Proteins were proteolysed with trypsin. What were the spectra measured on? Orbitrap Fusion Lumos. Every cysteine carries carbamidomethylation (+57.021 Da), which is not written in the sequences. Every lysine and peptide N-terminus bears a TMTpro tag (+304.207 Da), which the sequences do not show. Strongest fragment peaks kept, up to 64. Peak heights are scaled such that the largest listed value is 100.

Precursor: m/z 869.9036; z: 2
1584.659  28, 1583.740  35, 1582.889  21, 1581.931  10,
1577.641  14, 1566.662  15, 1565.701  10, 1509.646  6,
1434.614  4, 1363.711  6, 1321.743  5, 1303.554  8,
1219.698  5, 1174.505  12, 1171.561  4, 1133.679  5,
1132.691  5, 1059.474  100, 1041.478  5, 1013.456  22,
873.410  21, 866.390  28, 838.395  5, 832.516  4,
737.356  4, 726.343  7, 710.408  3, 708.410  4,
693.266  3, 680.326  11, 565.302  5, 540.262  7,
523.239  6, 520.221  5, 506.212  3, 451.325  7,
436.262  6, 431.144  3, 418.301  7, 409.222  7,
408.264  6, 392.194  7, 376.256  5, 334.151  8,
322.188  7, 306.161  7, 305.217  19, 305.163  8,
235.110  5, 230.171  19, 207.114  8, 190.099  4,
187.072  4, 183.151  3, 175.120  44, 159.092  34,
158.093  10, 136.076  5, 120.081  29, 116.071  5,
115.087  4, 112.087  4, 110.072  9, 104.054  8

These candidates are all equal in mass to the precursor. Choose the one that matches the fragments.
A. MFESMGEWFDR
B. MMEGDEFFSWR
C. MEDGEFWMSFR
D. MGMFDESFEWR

C: MEDGEFWMSFR. The matched b and y ions number 3 for A, 3 for B, 15 for C and 3 for D.

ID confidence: very strong, 99%
Annotation: 175.120 y1, 322.188 y2, 409.222 y3, 540.262 y4, 726.343 y5, 873.410 y6, 1059.474 y8, 1174.505 y9, 1303.554 y10, 436.262 b1, 565.302 b2, 680.326 b3, 737.356 b4, 866.390 b5, 1013.456 b6, 158.093 y1-NH3, 305.163 y2-NH3, 392.194 y3-NH3, 523.239 y4-NH3, 1041.478 y8-H2O, 408.264 a1, 838.395 a5, 187.072 internal-GE, 207.114 internal-SF-CO, 235.110 internal-SF, 431.144 internal-EDGE, 520.221 internal-GEFW, 104.054 imm. M, 112.087 imm. R-NH3, 120.081 imm. F, 159.092 imm. W, 305.217 tag ion